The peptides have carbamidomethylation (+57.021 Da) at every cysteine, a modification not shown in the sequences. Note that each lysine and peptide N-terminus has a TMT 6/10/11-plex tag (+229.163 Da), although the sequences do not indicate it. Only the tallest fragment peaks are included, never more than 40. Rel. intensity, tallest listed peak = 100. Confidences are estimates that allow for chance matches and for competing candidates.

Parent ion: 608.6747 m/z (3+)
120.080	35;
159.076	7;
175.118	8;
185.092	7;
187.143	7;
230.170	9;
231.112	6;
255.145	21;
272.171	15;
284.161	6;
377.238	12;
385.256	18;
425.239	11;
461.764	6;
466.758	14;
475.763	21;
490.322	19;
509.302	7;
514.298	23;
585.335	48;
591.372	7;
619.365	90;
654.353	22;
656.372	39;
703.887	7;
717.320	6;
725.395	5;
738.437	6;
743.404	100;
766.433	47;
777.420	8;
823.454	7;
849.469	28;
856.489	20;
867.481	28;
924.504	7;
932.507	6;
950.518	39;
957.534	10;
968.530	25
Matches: {"FLEFTTLSAAELPR": "99%"}
Molecular formula: C82[13C]4H135N18[15N]O24
Calculated monoisotopic mass: 1823.0032 Da
Mass error: -0.5 ppm
Intensity explained: 82%
Backbone bonds with an ion: 13 of 13
Order not shown by the fragments: none
Fragment ions:
120.080	35 Imm-F;
159.076	7 internal-SA;
175.118	8 y1;
185.092	7 none;
187.143	7 none;
230.170	9 tag ion;
231.112	6 none;
255.145	21 y2-NH3;
272.171	15 y2;
284.161	6 none;
377.238	12 b1;
385.256	18 y3;
425.239	11 none;
461.764	6 none;
466.758	14 none;
475.763	21 none;
490.322	19 b2;
509.302	7 none;
514.298	23 y4;
585.335	48 y5;
591.372	7 a3;
619.365	90 b3;
654.353	22 none;
656.372	39 y6;
703.887	7 none;
717.320	6 none;
725.395	5 y7-H2O;
738.437	6 a4;
743.404	100 y7;
766.433	47 b4;
777.420	8 none;
823.454	7 none;
849.469	28 b5-H2O;
856.489	20 y8;
867.481	28 b5;
924.504	7 none;
932.507	6 none;
950.518	39 b6-H2O;
957.534	10 y9;
968.530	25 b6

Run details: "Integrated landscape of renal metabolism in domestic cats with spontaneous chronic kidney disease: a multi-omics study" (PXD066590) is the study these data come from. This sample is of Felis catus origin. The protease here was trypsin. Instrument of acquisition: Orbitrap Fusion Lumos.